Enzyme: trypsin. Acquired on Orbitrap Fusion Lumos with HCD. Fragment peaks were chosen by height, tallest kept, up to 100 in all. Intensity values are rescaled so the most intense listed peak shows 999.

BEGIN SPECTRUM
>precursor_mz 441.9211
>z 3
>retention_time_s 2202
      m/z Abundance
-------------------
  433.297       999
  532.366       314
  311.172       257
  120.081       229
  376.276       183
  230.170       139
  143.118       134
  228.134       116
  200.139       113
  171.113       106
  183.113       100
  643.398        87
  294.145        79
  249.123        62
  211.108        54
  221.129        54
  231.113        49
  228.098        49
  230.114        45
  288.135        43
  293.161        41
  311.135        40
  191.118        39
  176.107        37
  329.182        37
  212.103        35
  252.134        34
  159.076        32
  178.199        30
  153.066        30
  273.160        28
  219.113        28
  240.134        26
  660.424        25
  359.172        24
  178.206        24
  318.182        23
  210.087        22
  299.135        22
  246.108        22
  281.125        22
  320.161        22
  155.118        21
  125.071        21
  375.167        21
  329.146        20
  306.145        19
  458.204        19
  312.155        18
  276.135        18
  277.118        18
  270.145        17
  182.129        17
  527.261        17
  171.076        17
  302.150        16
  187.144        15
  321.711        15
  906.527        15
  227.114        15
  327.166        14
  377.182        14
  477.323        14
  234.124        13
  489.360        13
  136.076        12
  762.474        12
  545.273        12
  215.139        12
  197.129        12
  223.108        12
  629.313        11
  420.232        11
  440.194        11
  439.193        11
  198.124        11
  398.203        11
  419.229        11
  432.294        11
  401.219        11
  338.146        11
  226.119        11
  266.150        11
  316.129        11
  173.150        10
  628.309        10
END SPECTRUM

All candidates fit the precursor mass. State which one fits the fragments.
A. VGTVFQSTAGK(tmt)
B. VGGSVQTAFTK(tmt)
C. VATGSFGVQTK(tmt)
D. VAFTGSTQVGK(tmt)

(D)
Number of matched b and y ions: 2 for A, 3 for B, 4 for C and 7 for D.

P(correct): 0.99
Peak labels:
ion	m/z
F immonium	120.081
a2	143.118
int. TG	159.076
b2	171.113
int. AF-CO	191.118
int. QV-CO	200.139
int. TQ-H2O	212.103
int. AF	219.113
int. FT-CO	221.129
int. TGS-H2O	228.098
int. QV	228.134
int. TQ	230.114
tag ion	230.170
int. FT-H2O	231.113
int. TGS	246.108
int. FT	249.123
int. FTG-H2O	288.135
int. AFT-H2O	302.150
int. FTG	306.145
int. TQV-H2O	311.172
b3	318.182
int. AFT	320.161
int. TQV	329.182
y1	376.276
int. AFTG	377.182
b4-H2O	401.219
b4	419.229
y2	433.297
y3	532.366
b6-H2O	545.273
y4-NH3	643.398
y4	660.424